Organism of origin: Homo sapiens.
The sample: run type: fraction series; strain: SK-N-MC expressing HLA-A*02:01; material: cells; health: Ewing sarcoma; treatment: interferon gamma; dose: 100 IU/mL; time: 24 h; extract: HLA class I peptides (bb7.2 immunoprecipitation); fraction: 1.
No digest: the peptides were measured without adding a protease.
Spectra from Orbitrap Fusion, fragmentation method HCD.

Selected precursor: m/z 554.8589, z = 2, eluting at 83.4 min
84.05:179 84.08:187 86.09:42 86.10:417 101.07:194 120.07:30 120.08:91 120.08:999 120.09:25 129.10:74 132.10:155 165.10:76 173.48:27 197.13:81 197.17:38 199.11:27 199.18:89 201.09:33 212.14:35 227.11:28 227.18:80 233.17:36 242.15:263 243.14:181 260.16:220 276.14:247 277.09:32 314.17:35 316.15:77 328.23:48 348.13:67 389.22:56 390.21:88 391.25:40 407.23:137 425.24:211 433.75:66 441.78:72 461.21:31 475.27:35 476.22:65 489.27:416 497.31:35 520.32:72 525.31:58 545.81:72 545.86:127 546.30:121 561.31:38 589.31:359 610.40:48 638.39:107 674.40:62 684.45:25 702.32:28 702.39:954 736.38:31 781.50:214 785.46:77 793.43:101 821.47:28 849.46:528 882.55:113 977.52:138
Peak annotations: immonium L/I at 86.10, y7 at 781.50, y1 at 132.10, prec-18(2+) at 545.86, y8 at 882.55, a2 at 199.18, b2 at 227.18, y8(2+) at 441.78, b3 at 328.23, y7(2+) at 391.25, y6 at 684.45
Interpretation: LLTPVRLPSI
Conf.: 90%
Other possibilities: none close
Modifications: none
Calculated mass: 1107.7016 Da
Intensity explained: 16%
Backbone bonds with an ion: 4 of 9
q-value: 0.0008
Protein match: Interferon regulatory factor 1 (IRF1, P10914)
Residues: 309-318
Protein's organism: Homo sapiens
Stretches of unproven order: V5-S9
Looks chimeric with: KM[Oxidation]EALLFQL, charge 2, m/z 554.81; its peaks: y2 at 260.16, y3 at 407.23, b4 at 476.22, y4 at 520.32, b5 at 589.31, b6 at 702.39, b7 at 849.46, b8 at 977.52